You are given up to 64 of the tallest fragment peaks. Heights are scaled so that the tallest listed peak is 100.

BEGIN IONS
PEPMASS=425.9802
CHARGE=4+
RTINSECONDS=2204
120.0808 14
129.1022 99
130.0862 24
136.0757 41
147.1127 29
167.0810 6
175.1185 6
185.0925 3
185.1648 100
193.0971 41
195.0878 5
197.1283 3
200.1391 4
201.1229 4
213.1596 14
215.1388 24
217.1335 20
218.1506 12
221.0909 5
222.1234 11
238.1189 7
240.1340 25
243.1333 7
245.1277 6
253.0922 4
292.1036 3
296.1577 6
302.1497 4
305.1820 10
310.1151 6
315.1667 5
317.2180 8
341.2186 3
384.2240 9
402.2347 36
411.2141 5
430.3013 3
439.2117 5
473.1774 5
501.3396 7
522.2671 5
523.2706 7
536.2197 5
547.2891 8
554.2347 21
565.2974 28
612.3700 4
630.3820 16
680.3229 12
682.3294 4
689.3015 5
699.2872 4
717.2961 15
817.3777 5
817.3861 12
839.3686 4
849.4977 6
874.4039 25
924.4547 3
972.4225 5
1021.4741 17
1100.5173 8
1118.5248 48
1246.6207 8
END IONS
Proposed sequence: LVIEKPFGHDYPSAK (firm)
Error: -1.0 ppm
Share of listed intensity explained: 77%
Backbone bonds with an ion: 12 of 14
Residues whose order the peaks leave open: L1-V2, I3-E4
Interpreted peaks:
120.08 imm. F
129.10 y(1)-H2O
130.09 y(1)-NH3
136.08 imm. Y
147.11 y(1)
167.08 internal PS-H2O
185.09 internal PS
185.16 a(2)
195.09 internal GH
200.14 y(2)-H2O
201.12 y(2)-NH3
213.16 b(2)
215.14 internal IE-CO
217.13 internal PF-CO
218.15 y(2)
243.13 internal IE
245.13 internal PF
253.09 internal HD
302.15 internal PFG
305.18 y(3)
310.12 internal GHD
384.22 y(4)-H2O
402.23 y(4)
439.21 internal PFGH
473.18 internal GHDY
547.29 y(5)-H2O
554.23 internal PFGHD
565.30 y(5)
680.32 y(6)
717.30 internal PFGHDY
817.39 y(7)
874.40 y(8)
1021.47 y(9)
1100.52 y(10)-H2O
1118.52 y(10)
1246.62 y(11)

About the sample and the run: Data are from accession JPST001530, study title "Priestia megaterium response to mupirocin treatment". Organism: Priestia megaterium NBRC 15308 = ATCC 14581. Sample conditions: strain: NBRC 15308 (ATCC 14581). The peptides result from digestion with trypsin. Which instrument? Q Exactive.